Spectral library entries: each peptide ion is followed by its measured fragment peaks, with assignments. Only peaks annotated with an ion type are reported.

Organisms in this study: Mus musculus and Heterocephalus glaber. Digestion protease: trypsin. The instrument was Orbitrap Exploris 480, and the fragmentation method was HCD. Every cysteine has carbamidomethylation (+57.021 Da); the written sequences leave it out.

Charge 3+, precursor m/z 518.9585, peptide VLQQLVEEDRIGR
175.120 16 y1
185.165 46 a2
213.159 14 b2
214.155 6 LQ-CO internal
242.149 11 LQ internal
308.680 8 y5++
437.723 26 y7++
487.257 40 y8++
501.328 13 y4
543.799 64 y9++
598.818 11 y10-H2O++
599.322 35 y5-NH3
607.831 68 y10++
662.858 14 y11-H2O++
663.348 67 y11-NH3++
671.859 100 y11++
728.401 30 y12++
856.438 8 y7-H2O
857.419 12 y7-NH3
956.477 10 y8-NH3
Match confidence: 99%